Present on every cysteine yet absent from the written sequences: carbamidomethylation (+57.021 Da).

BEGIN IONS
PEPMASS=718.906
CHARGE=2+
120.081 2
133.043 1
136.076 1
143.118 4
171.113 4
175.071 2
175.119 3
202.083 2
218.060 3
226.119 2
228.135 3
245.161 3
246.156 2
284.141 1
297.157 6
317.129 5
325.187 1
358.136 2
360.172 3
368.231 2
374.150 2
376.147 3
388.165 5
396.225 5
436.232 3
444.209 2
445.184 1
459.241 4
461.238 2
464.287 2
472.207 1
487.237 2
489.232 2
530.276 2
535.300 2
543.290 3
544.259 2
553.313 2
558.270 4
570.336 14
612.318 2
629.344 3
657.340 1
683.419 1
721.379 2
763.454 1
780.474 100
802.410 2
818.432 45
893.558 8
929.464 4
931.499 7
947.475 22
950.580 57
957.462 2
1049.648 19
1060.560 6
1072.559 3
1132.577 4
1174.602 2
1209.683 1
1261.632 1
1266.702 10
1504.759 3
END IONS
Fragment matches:
| m/z | ion |
|---|---|
| 175.119 | y(1) +R |
| 246.156 | y(2) +A |
| 570.336 | y(6) |
| 683.419 | y(7) +L |
| 780.474 | y(8) +P |
| 893.558 | y(9) +L |
| 950.580 | y(10) +G |
| 1049.648 | y(11) +V |
| 1209.683 | y(12) +C |
| 1266.702 | y(13) +G |
| 171.113 | b(2) +AV |
| 228.135 | b(3) +G |
| 388.165 | b(4) +C |
| 487.237 | b(5) +V |
| 544.259 | b(6) +G |
| 657.340 | b(7) +L |
| 553.313 | y(6)-NH3 |
| 763.454 | y(8)-NH3 |
| 143.118 | a(2) |
| 360.172 | a(4) |
| 459.241 | a(5) |
| 629.344 | a(7) |
| 218.060 | internal-GC |
| 317.129 | internal-VGC |
| 325.187 | internal-PGVA |
| 374.150 | internal-GCVG |
| 396.225 | internal-PGVAA |
| 464.287 | internal-PLPGV |
| 133.043 | imm. C(cam) |
Suggested sequence: AVGCVGLPLPGVAAR
ID confidence: 99%
Other possibilities: -
PTMs: only the fixed ones | Formula: C63H109N19O17S | Calculated mass: 1435.7970 Da | Matched intensity: 64% | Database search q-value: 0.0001 | Precursor neutral mass: 1435.797 Da | Stretches of unproven order: A1-V2, P10-A13

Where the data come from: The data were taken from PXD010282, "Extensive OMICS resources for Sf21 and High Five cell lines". The study covers Spodoptera frugiperda and Trichoplusia ni. The sample: strain: High Five; material: cells; extract: tryptic peptides, high pH reversed-phase prefractionated; method: MaxQuant Andromeda peak list, HCD FTMS. Cleaved with trypsin. Note that fragments of known charge are reported as if singly charged.